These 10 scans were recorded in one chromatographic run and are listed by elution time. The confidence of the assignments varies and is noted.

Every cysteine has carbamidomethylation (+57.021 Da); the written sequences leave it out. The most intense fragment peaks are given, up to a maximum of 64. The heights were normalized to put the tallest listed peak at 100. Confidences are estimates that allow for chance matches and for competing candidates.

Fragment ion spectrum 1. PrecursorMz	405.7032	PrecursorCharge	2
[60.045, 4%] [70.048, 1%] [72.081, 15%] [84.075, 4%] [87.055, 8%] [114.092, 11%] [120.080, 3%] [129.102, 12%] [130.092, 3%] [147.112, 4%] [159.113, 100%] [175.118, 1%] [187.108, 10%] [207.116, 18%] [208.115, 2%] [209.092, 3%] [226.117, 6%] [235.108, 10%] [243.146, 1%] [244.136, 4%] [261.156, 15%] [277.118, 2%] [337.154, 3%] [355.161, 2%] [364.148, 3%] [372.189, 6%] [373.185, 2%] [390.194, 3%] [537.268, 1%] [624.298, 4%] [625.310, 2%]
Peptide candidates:
- SVSFENK, almost certain, 99%
Theoretical neutral mass: 809.3919 Da
Cleavages seen: 5 of 6
Taxon: Streptococcus pneumoniae
Fragment annotation:
147.11  y1
261.16  y2
390.19  y3
537.27  y4
624.30  y5
187.11  b2
129.10  y1-H2O
243.15  y2-H2O
372.19  y3-H2O
60.05  a1
159.11  a2
235.11  internal-SF
277.12  internal-FE
364.15  internal-SFE
72.08  imm(V)
87.06  imm(N)
120.08  imm(F)

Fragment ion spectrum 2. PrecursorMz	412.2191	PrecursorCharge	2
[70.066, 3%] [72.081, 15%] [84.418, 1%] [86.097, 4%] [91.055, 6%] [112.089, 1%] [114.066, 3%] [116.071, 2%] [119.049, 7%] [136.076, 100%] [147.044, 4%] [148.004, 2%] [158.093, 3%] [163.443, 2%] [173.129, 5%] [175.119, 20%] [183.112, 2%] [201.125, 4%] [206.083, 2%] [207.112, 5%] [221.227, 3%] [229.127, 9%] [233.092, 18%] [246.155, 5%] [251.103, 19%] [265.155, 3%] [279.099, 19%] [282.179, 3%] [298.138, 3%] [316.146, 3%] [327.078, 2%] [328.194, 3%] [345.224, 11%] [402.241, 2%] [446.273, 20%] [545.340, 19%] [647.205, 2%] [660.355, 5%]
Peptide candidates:
- YDVTVAR, almost certain, 99%
Theoretical neutral mass: 822.4236 Da
Cleavages seen: 5 of 6
Taxon: Streptococcus pneumoniae
Fragment annotation:
175.12  y1
246.16  y2
345.22  y3
446.27  y4
545.34  y5
279.10  b2
158.09  y1-NH3
229.13  y2-NH3
328.19  y3-NH3
251.10  a2
173.13  internal-VT-CO
183.11  internal-VT-H2O
201.13  internal-VT
72.08  imm(V)
136.08  imm(Y)

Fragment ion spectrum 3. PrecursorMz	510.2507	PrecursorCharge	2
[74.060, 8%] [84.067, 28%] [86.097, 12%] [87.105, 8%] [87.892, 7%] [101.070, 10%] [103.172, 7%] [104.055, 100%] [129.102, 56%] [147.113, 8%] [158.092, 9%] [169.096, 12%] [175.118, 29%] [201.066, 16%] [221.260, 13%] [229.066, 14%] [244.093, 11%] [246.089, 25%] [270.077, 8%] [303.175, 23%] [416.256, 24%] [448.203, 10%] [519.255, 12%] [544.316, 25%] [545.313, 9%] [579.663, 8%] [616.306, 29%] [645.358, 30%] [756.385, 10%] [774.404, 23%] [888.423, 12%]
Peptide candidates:
- MNETQIQR, almost certain, 99%
Theoretical neutral mass: 1018.4866 Da
Cleavages seen: 6 of 7
Taxon: Streptococcus pneumoniae
Fragment annotation:
175.12  y1
303.18  y2
416.26  y3
544.32  y4
645.36  y5
774.40  y6
246.09  b2
158.09  y1-NH3
756.39  y6-H2O
229.07  b2-NH3
74.06  imm(T)
86.10  imm(L/I)
101.07  imm(Q)
104.06  imm(M)

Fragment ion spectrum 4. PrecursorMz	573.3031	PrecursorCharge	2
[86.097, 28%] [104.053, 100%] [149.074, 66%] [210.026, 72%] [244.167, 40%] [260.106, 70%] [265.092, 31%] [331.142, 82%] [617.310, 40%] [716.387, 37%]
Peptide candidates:
- MQAVVGTTNPK, highly likely, 90%
Theoretical neutral mass: 1144.5910 Da
Cleavages seen: 4 of 10
Taxon: Streptococcus pneumoniae
Fragment annotation:
244.17  y2
716.39  y7
260.11  b2
331.14  b3
104.05  imm(M)

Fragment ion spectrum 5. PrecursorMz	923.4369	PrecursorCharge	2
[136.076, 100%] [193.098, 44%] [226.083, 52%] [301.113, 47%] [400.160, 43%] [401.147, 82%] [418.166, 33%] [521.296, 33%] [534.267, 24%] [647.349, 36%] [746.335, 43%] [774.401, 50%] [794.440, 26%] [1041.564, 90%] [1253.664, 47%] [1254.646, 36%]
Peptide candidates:
- ENGYEPDPAVHEIFTK, highly likely, 90%
Theoretical neutral mass: 1844.8581 Da
Cleavages seen: 4 of 15
Taxon: Streptococcus pneumoniae
Fragment annotation:
774.40  y6
1041.56  y9
521.30  y9²⁺
1253.66  y11
301.11  b3
226.08  b2-H2O
534.27  internal-PAVHE
647.35  internal-PAVHEI
136.08  imm(Y)

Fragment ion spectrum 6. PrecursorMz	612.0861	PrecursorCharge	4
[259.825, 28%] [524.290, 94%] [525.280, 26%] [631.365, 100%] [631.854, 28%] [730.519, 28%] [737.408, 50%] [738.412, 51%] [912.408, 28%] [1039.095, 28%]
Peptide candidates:
- VAAQLASESIDVTLPGRPVATGHR, about even, 60%
Fragment annotation:
737.41  y7
524.29  y10²⁺
631.37  y12²⁺
738.41  y14²⁺

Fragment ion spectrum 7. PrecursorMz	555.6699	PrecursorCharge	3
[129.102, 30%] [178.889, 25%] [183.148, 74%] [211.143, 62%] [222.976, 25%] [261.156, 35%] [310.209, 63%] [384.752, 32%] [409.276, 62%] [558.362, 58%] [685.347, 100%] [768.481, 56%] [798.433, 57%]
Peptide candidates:
- KALEQDLVPIVVVNK, highly likely, 90%
Theoretical neutral mass: 1663.9873 Da
Cleavages seen: 5 of 14
Taxon: Streptococcus pneumoniae
Fragment annotation:
261.16  y2
558.36  y5
384.75  y7²⁺
685.35  b6
798.43  b7
129.10  y1-H2O
183.15  internal-PI-CO
211.14  internal-PI
310.21  internal-LVP

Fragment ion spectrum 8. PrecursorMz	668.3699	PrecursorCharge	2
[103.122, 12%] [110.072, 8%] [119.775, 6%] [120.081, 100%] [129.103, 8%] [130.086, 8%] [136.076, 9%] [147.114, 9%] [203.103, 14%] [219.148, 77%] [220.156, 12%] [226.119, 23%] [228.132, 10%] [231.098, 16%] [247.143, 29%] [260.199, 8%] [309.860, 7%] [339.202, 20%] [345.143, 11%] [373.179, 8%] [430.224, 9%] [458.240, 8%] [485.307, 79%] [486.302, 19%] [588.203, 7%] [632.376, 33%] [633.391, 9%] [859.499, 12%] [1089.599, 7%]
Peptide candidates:
- FVTENIFPQIK, almost certain, 99%
Theoretical neutral mass: 1334.7234 Da
Cleavages seen: 6 of 10
Taxon: Streptococcus pneumoniae
Fragment annotation:
147.11  y1
260.20  y2
485.31  y4
632.38  y5
859.50  y7
1089.60  y9
247.14  b2
129.10  y1-H2O
130.09  y1-NH3
219.15  a2
203.10  internal-TE-CO
226.12  internal-PQ
228.13  internal-NI
231.10  internal-TE
339.20  internal-PQI
345.14  internal-TEN
120.08  imm(F)

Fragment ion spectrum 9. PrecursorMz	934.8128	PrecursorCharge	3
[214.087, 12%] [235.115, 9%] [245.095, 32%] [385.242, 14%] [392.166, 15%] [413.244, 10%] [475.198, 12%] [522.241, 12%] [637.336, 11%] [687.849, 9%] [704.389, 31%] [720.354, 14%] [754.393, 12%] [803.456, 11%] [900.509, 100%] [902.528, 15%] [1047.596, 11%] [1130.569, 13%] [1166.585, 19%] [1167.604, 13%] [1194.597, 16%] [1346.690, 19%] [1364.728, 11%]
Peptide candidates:
- LGEIITPHGTFPTPM(ox)FM(ox)PVGTQATVK, about even, 60%
Fragment annotation:
704.39  y7
803.46  y8
900.51  y9
1194.60  y11
413.24  b4
1364.73  b13
1346.69  b13-H2O
385.24  a4
235.12  internal-PH
245.10  internal-PM(ox)

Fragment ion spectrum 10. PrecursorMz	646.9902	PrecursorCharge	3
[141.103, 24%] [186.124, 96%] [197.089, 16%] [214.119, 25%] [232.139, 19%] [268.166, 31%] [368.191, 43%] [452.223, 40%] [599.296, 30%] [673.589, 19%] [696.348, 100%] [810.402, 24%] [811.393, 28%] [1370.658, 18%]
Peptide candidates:
- NVATILTAETDNPFGYGR, highly likely, 90%
Theoretical neutral mass: 1937.9483 Da
Cleavages seen: 6 of 17
Taxon: Streptococcus pneumoniae
Fragment annotation:
232.14  y2
452.22  y4
599.30  y5
696.35  y6
810.40  y7
214.12  b2
197.09  b2-NH3
368.19  b4-H2O
186.12  a2

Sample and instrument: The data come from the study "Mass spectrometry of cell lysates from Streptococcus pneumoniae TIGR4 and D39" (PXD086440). The study covers Streptococcus pneumoniae TIGR4 and Streptococcus pneumoniae D39. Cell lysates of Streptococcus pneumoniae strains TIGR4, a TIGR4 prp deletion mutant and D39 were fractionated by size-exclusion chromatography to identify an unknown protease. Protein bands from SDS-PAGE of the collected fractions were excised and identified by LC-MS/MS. Recorded for this sample: strain: D39; genotype: wild type; material: cell lysate; extract: size-exclusion fractions 4-5, >10 kDa, SDS-PAGE band. Digested with trypsin. The mass spectrometer was Q Exactive HF.